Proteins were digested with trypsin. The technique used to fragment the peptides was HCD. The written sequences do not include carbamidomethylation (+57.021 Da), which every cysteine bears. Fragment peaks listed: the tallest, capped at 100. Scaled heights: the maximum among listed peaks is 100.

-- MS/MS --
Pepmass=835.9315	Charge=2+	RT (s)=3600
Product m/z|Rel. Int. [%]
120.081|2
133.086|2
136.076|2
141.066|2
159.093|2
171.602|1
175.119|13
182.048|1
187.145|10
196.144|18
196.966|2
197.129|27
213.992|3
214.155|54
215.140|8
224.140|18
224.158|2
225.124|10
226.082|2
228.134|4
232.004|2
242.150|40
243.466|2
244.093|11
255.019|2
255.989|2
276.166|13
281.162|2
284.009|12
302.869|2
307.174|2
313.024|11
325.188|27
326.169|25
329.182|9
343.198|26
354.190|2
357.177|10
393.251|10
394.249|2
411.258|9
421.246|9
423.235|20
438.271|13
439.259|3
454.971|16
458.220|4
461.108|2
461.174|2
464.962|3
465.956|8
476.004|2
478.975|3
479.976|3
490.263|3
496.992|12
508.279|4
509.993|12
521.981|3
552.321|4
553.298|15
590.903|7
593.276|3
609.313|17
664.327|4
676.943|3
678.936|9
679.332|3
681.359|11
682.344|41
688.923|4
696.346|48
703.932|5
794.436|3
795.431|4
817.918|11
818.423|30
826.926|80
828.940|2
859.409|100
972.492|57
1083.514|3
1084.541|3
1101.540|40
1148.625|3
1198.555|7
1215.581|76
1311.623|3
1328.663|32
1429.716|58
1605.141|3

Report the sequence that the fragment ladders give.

The neutral mass of the precursor (m/z 835.9315, 2+) is 1669.848 Da.

Reading from the C-terminal end, the y series starts at water plus a proton (19.018):
y1 175.119: +156.101 = R
y2 276.166: +101.047 = T
y3 423.235: +147.069 = F
y4 609.313: +186.078 = W
y5 696.346: +87.033 = S
y6 859.409: +163.063 = Y
y7 972.492: +113.083 = L/I
y8 1101.540: +129.048 = E
y9 1215.581: +114.041 = N
y10 1328.663: +113.082 = L/I
y11 1429.716: +101.053 = T
Going from the last y ion to the whole peptide (MH+): 241.14 = maybe L/I + Q; order not shown

b series, reading in from the N-terminus, initial value a proton (1.007):
b2 242.150: +241.143 = maybe L/I + Q; order not shown
b3 343.198: +101.048 = T

Putting the steps together: [241.143 Da]TLNELYSWFTR. This is not a full sequence. L stands for leucine or isoleucine, which have the same mass.

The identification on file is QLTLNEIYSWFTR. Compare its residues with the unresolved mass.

241.143: QL, 241.143 by calculation
Calculated mass 1669.846 Da; observed 1669.848 Da.

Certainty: 0.99
Matched peaks:
120.081,imm. F
136.076,imm. Y
159.093,imm. W
175.119,y1
187.145,LT-CO internal
197.129,LT-H2O internal
214.155,a2
215.140,LT internal
224.140,b2-H2O
225.124,b2-NH3
226.082,NE-H2O internal
228.134,LN internal
242.150,b2
244.093,NE internal
276.166,y2
325.188,b3-H2O
326.169,b3-NH3
329.182,TLN internal
343.198,b3
357.177,LNE internal
423.235,y3
438.271,b4-H2O
439.259,b4-NH3
553.298,b5-NH3
609.313,y4
681.359,b6-H2O
682.344,b6-NH3
696.346,y5
794.436,b7-H2O
795.431,b7-NH3
826.926,prec-H2O^2
859.409,y6
972.492,y7
1101.540,y8
1198.555,y9-NH3
1215.581,y9
1328.663,y10
1429.716,y11